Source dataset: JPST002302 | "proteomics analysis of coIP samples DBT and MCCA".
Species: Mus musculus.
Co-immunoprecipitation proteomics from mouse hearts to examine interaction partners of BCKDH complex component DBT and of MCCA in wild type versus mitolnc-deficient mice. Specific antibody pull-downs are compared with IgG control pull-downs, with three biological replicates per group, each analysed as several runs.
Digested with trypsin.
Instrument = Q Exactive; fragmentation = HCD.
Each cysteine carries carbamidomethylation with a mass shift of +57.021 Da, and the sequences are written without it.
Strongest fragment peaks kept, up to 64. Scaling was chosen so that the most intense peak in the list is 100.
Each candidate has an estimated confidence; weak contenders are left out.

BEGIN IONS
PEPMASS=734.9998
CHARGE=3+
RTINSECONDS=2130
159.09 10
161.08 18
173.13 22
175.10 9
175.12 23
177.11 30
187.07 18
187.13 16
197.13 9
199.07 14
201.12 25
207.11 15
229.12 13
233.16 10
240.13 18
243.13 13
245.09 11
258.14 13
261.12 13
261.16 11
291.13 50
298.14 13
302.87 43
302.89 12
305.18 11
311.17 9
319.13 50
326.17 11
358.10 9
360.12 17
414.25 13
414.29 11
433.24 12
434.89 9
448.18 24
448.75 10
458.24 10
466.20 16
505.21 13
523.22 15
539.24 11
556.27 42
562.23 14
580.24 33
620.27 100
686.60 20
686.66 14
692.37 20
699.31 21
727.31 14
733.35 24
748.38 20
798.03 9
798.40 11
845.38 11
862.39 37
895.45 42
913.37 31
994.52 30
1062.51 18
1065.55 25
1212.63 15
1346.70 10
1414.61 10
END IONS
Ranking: {"(+26)-EYFGGFGEVESIELPM(ox)DNK": "85%", "something else": "15%"}
Calculated mass: 2201.9827 Da; Intensity explained: 43%; Bonds covered: 11 of 18; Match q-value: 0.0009; Taxon: Mus musculus; Precursor neutral mass: 2201.978 Da
Peak assignments: y5 at 620.27, b2 at 319.13, a2 at 291.13, y5-CH4SO at 556.27, y7 at 862.39, b5 at 580.24, b8 at 913.37, y6 at 733.35, b3-H2O at 448.18, a6 at 699.31, y9 at 1062.51, internal PM(ox)D at 360.12, b3 at 466.20, b4 at 523.22, b5-H2O at 562.23, b6 at 727.31, b4-H2O at 505.21, y2 at 261.16, y7-CH4SO at 798.40